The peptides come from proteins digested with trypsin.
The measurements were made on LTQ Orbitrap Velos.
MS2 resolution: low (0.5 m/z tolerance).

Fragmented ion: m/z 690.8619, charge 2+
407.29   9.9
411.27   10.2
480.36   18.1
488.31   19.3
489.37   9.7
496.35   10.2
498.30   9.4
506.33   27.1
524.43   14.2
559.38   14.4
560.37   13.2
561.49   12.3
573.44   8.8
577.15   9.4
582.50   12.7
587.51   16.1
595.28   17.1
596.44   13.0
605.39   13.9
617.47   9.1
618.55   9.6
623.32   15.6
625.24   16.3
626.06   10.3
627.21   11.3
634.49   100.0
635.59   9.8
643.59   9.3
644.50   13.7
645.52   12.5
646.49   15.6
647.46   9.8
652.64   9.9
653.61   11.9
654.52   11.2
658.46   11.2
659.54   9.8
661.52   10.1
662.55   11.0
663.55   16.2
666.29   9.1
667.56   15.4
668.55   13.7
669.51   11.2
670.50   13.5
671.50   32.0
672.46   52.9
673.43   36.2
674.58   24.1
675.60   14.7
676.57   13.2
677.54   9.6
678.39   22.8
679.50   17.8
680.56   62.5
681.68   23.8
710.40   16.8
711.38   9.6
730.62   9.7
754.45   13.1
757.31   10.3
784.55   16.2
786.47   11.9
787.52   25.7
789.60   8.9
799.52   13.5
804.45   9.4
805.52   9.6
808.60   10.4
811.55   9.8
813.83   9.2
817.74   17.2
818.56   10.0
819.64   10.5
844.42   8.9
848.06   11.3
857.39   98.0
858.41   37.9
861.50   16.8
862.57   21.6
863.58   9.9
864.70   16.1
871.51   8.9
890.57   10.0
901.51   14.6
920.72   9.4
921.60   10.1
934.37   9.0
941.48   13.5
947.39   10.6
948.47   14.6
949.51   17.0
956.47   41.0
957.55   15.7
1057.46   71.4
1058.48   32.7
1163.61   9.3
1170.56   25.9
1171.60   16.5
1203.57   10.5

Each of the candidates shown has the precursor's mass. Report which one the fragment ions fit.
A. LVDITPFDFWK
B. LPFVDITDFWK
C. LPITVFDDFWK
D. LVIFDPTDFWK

It is C, LPITVFDDFWK.

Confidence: 0.99
Peak assignments: b4-H2O at 407.29; y3 at 480.36; b5-H2O at 506.33; b5 at 524.43; y4 at 595.28; y10(2+) at 634.49; b6 at 671.50; y5 at 710.40; y5 iso1 at 711.38; b7 at 786.47; y6 at 857.39; y6 iso1 at 858.41; b8 at 901.51; y7 at 956.47; y7 iso1 at 957.55; y8 at 1057.46; y8 iso1 at 1058.48; y9 at 1170.56; y9 iso1 at 1171.60